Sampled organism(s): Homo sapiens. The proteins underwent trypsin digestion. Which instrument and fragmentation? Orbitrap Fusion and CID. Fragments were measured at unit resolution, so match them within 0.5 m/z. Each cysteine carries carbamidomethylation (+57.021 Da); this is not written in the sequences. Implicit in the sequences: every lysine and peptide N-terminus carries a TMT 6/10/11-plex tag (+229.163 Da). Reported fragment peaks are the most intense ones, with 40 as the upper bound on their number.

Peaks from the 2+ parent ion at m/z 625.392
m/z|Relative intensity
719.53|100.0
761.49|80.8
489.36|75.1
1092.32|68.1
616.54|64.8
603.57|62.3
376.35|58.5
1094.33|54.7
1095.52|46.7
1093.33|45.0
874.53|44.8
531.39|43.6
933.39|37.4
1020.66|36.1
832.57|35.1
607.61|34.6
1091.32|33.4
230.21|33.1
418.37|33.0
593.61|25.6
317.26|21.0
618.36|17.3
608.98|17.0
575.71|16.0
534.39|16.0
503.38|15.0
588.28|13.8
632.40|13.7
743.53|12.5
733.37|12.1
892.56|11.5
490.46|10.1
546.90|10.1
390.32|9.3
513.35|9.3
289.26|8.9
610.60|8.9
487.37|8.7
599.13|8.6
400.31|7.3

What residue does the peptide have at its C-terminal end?
Lysine, i.e. K.

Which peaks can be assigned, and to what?
376.35 (y1), 489.36 (y2), 618.36 (y3), 719.53 (y4), 832.57 (y5), 317.26 (b1), 418.37 (b2), 531.39 (b3), 632.40 (b4), 761.49 (b5), 874.53 (b6), 400.31 (b2-H2O), 513.35 (b3-H2O), 743.53 (b5-H2O), 289.26 (a1), 390.32 (a2), 503.38 (a3), 616.54 (prec-H2O^2+), 490.46 (y2 isotope)

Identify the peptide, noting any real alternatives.
STITEIK, 0.95; or STLTELK, 0.05
I/L variants: identical fragment masses.

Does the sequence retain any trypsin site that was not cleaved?
Missed sites: 0.